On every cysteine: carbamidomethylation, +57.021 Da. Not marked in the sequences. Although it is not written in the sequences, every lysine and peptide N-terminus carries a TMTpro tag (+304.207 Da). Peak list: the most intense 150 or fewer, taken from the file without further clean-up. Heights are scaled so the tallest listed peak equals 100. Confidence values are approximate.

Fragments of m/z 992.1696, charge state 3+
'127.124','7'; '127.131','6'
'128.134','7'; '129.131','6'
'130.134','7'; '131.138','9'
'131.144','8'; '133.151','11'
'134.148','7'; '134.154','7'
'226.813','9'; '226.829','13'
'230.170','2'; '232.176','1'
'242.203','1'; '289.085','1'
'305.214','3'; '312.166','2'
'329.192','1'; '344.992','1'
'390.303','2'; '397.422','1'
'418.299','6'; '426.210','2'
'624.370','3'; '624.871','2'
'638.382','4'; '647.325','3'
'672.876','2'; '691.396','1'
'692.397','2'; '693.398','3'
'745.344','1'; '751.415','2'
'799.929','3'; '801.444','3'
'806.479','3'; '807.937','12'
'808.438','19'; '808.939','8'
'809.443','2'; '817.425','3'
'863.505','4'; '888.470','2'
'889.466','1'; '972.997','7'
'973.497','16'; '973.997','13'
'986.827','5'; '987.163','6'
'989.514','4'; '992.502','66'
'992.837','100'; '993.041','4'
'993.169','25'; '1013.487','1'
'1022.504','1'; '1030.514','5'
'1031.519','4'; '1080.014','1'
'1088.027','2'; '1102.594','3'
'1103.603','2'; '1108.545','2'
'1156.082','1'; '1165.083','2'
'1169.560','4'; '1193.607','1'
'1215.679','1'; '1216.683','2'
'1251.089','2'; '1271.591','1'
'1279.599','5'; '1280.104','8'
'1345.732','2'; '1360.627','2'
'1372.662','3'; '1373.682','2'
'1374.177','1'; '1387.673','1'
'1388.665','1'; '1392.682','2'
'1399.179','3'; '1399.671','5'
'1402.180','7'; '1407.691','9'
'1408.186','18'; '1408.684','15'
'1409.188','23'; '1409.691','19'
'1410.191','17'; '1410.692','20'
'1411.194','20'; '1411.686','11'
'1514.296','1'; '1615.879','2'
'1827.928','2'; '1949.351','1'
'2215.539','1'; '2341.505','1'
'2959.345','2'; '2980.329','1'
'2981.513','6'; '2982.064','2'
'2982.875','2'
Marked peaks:
  329.192 y3 +GPR
  647.325 y6 +GFN
  817.425 y8 +GL
  888.470 y9 +A
  989.514 y10 +T
  1102.594 y11 +L
  1215.679 y12 +L
  807.937 y15++ +NRE
  972.997 y18++ +TND
  418.299 b1 +L
  638.382 b3 +GY
  801.444 b4 +Y
  1030.514 b6 +ND
  1360.627 b9 +TND
  312.166 y3-NH3
  426.210 y4-NH3
  1013.487 b6-NH3
  1156.082 b18-NH3++
  390.303 a1
  305.214 whole tag
  127.124 reporter
  127.131 reporter
  128.134 reporter
  129.131 reporter
  130.134 reporter
  131.138 reporter
  131.144 reporter
  133.151 reporter
  134.148 reporter
  134.154 reporter
  808.438 y15++ isotope
  808.939 y15++ 2nd isotope
  809.443 y15++ 3rd isotope
  889.466 y9 isotope
  1031.519 b6 isotope
  1103.603 y11 isotope
Match: LGYYNDTNDNRELLTAGLGFNGPR
ID confidence: 99%
Modified residues: only the fixed ones | Chemical formula: C124[13C]7H201N35[15N]2O42 | Calculated monoisotopic mass: 2973.4905 Da | Precursor error: -1.2 ppm | Intensity explained: 26% | Backbone bonds with an ion: 12 of 23 | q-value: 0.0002 | Order not shown by the fragments: G2-Y3, N5-D6, T7-D9, N10-E12, G17-L18, G19-N21, G22-R24

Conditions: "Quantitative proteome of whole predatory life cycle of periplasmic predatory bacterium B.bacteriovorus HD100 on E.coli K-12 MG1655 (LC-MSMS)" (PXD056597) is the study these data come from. Source organism: Bdellovibrio bacteriovorus HD100. Sample details: strain: HD100 and K-12 MG1655; material: cell pellet; genotype: wild type; medium: Ca/HEPES buffer. The proteins were cleaved with trypsin. Acquisition instrument: Orbitrap Fusion Lumos.